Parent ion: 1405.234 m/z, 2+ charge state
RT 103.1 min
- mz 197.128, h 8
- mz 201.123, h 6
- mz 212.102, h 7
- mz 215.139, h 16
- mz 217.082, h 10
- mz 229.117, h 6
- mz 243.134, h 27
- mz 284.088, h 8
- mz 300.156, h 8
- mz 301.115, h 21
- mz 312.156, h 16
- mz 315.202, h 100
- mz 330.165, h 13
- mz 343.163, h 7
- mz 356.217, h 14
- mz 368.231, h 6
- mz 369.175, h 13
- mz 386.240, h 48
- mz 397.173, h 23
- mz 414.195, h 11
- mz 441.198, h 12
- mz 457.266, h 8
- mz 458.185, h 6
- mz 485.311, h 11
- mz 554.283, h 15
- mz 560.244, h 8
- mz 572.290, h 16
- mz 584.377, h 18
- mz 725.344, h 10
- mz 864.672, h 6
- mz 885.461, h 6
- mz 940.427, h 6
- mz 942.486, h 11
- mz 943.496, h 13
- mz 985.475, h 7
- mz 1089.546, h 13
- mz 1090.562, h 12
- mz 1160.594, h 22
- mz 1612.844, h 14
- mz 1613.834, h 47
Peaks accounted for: 315.202 [y3+] | 386.240 [y4+] | 485.311 [y5+] | 584.377 [y6+] | 885.461 [y9+] | 942.486 [y10+] | 1089.546 [y11+] | 1160.594 [y12+] | 1612.844 [y17+] | 243.134 [b2+] | 356.217 [b3+] | 457.266 [b4+] | 572.290 [b5+] | 985.475 [b9+] | 201.123 [y2-NH3+] | 368.231 [y4-H2O+] | 554.283 [b5-H2O+] | 215.139 [a2+] | 212.102 [int. PN] | 217.082 [int. TD] | 229.117 [int. DL] | 300.156 [int. DAL] | 301.115 [int. NDA] | 312.156 [int. LTD-H2O] | 330.165 [int. LTD] | 343.163 [int. DLN] | 414.195 [int. LNDA] | 458.185 [int. DLND] | 943.496 [y10+ 13C]
Suggested sequence: LELTDLNDALVGPNAIAFGGEDVVAPAK (near certain)
Modified residues: none | Chemical formula: C125H201N31O42 | Monoisotopic mass: 2808.4545 Da | Intensity explained: 76% | Backbone bonds with an ion: 14 of 27 | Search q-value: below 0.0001 | Protein's organism: Priestia megaterium | Precursor neutral mass: 2808.453 Da | Residues the ladder does not order: L1-E2, L6-A9, L10-V11, G12-I16, G20-D22, P26-K28

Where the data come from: Organism: Priestia megaterium NBRC 15308 = ATCC 14581. Recorded for this sample: strain: NBRC 15308 (ATCC 14581). Proteolysis: trypsin. The mass spectrometer was Q Exactive.